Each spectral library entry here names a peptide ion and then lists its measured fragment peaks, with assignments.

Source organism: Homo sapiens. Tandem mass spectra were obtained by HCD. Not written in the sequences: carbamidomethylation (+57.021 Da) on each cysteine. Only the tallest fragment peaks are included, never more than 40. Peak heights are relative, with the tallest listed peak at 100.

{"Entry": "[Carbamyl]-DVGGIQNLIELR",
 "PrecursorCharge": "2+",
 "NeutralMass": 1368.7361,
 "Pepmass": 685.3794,
 "Mz": [101.072, 129.103, 143.118, 158.097, 159.040, 166.727, 175.120, 187.108, 200.140, 214.119, 228.135, 258.109, 288.204, 297.120, 298.140, 298.192, 299.210, 315.131, 329.147, 354.143, 356.073, 356.195, 359.029, 372.153, 417.247, 434.254, 455.234, 530.331, 643.416, 740.436, 757.461, 840.420, 867.507, 868.493, 885.521, 896.486, 998.603, 1055.625, 1095.619, 1112.647],
 "abundance": [6, 6, 8, 7, 7, 6, 37, 9, 9, 10, 7, 28, 34, 16, 7, 6, 7, 37, 8, 7, 7, 13, 6, 41, 33, 6, 10, 31, 20, 6, 59, 6, 6, 20, 100, 9, 17, 36, 8, 79],
 "label": ["imm Q", "", "", "", "b1", "", "y1", "", "int NL-CO", "int VGG", "int NL", "b2", "y2", "b3-H2O", "", "", "", "b3", "", "b4-H2O", "", "int IQN", "", "b4", "y3", "y7-H2O^2+", "", "y4", "y5", "y6-NH3", "y6", "b8", "y7-H2O", "y7-NH3", "y7", "", "y8", "y9", "y10-NH3", "y10"]}
How sure: 99%